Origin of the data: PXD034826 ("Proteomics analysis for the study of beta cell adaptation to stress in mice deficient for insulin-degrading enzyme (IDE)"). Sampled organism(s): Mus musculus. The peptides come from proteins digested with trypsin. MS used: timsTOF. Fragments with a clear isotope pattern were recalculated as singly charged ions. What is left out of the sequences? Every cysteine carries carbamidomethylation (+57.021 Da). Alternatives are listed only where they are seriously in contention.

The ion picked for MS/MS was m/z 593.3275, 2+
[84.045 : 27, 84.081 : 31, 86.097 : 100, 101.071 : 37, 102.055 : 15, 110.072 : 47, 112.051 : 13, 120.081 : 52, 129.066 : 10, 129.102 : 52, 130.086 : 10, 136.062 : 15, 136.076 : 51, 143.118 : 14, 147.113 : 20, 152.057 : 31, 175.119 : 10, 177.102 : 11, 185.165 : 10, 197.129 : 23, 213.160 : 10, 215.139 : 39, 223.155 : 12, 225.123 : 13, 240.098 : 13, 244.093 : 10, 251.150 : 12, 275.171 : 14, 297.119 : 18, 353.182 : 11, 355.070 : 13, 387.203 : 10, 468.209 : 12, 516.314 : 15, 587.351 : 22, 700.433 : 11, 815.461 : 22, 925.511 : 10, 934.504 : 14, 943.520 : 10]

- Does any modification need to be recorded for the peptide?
  No, none.

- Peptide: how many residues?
  Its length is 11 residues.

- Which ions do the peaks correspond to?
  * 84.05 = imm. E-H2O
* 84.08 = imm. K-NH3
* 86.10 = imm. L/I
* 101.07 = imm. Q
* 102.06 = a1
* 129.10 = y1-H2O
* 130.09 = y1-NH3
* 147.11 = y1
* 215.14 = a2
* 225.12 = b2-H2O
* 275.17 = y3
* 353.18 = b3-H2O
* 468.21 = b4-H2O
* 516.31 = y5
* 587.35 = y6
* 700.43 = y7
* 815.46 = y8
* 925.51 = y9-H2O
* 943.52 = y9

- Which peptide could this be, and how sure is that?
  ELQDLALQGAK
Posterior probability: 99%

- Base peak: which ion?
  The signal at m/z 86.097 corresponds to imm. L/I, namely the immonium ion of leucine or isoleucine.